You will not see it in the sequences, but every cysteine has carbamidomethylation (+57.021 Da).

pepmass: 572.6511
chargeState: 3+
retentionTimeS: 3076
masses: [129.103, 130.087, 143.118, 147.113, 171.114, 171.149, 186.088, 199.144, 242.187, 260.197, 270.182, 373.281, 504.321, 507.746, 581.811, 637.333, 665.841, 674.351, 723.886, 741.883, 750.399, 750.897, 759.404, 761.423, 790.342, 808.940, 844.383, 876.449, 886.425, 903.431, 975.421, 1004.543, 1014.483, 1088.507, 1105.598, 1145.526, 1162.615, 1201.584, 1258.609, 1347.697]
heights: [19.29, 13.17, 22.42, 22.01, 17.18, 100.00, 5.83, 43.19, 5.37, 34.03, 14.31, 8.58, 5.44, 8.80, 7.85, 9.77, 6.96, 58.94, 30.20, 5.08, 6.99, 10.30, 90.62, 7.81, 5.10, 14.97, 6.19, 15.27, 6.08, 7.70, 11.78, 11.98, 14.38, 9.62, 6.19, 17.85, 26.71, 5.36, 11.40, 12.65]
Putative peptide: VVAVGQGTKDEQMILK (firm, 99%)
Calculated mass: 1714.9288 Da | Precursor error: +1.6 ppm | Cleavages seen: 13 of 15 | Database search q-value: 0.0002 | Measured neutral mass: 1714.931 Da | Residues whose order the peaks leave open: G5-Q6, E11-Q12
Peaks accounted for: y(1)-18 (129.103), y(1)-17 (130.087), int VA-28 (143.118), y(1) (147.113), int VA (171.114), a(2) (171.149), int GQ (186.088), b(2) (199.144), a(3) (242.187), y(2) (260.197), b(3) (270.182), y(3) (373.281), y(4) (504.321), y(10)^2+ (581.811), y(11)-17^2+ (637.333), y(12)-17^2+ (665.841), y(12)^2+ (674.351), y(13)^2+ (723.886), y(14)-18^2+ (750.399), y(14)-17^2+ (750.897), y(14)^2+ (759.404), y(6) (761.423), y(15)^2+ (808.940), y(7) (876.449), y(8) (1004.543), y(9) (1105.598), y(10) (1162.615), y(12) (1347.697)

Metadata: The sample was obtained from Segatella baroniae B14. Experimental condition: strain: B14; material: cells; medium: M2-B. Protease: trypsin. Note that the data were acquired on Q Exactive HF with HCD fragmentation.